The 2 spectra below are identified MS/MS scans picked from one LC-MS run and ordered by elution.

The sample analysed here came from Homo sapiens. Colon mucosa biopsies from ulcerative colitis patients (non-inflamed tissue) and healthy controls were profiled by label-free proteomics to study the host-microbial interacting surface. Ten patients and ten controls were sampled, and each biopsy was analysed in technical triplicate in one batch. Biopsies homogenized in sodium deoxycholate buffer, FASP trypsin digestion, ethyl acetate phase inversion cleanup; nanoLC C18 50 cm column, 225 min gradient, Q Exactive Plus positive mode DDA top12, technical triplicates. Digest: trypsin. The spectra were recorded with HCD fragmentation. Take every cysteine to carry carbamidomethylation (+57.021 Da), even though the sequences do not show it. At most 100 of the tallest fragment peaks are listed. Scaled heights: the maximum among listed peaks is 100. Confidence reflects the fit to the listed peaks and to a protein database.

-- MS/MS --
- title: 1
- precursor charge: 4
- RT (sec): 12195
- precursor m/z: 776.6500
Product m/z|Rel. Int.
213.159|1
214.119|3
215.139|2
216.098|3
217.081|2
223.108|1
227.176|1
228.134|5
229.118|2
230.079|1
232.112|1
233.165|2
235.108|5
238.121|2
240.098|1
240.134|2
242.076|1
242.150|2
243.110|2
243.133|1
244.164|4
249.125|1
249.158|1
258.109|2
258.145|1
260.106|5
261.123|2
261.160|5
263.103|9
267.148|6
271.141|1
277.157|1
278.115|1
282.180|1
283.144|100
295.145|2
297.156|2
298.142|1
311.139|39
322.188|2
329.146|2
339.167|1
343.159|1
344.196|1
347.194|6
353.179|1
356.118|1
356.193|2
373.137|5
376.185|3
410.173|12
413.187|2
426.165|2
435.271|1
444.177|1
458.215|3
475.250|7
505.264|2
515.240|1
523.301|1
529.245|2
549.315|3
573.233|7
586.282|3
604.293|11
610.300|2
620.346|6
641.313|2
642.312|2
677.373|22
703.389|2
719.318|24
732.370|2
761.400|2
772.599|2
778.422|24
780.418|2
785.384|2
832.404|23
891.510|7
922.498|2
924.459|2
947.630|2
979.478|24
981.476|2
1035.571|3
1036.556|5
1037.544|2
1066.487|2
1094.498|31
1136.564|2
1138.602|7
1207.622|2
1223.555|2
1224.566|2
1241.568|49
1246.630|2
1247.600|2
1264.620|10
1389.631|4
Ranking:
  AAAYNLVQHGITNLCVIGGDGSLTGANIFR as its M+1 isotope: 85%
  AAAYNLVQHGITN[+0.9840]LCVIGGDGSLTGANIFR: 5%
Cleavages seen: 14 of 29
Organism: Homo sapiens
What each peak is (first sequence):
322.188,y2+
435.271,y3+
549.315,y4+
620.346,y5+
677.373,y6+
778.422,y7+
891.510,y8+
1035.571,y10+
1207.622,y12+
1264.620,y13+
1136.564,y22++
214.119,b3+
703.389,b7+
1138.602,b11+
761.400,y7-NH3+
1246.630,y13-H2O+
1247.600,y13-NH3+

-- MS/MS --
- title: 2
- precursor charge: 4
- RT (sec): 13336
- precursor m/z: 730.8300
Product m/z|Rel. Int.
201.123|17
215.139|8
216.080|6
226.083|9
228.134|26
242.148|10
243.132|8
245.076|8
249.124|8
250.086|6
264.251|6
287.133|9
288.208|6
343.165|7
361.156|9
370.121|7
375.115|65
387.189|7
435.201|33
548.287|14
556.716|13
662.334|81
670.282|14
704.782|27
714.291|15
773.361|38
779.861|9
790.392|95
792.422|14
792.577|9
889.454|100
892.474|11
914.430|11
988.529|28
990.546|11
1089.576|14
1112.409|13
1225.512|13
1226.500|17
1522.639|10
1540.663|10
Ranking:
  MGFCTDREDINSLCMTVVQNLMER as its M+1 isotope: 85%
  other: 15%
Cleavages seen: 10 of 23
Organism: Homo sapiens
What each peak is:
435.201,y3+
548.287,y4+
662.334,y5+
790.392,y6+
889.454,y7+
988.529,y8+
1089.576,y9+
1112.409,b9+
556.716,b9++
1225.512,b10+
670.282,b11++
287.133,y2-NH3+
773.361,y6-NH3+
387.189,y6-NH3++
704.782,b12-H2O++
1522.639,b13-NH3+
201.123,internal SL
228.134,internal IN
245.076,internal ED
343.165,internal DIN
361.156,internal SLC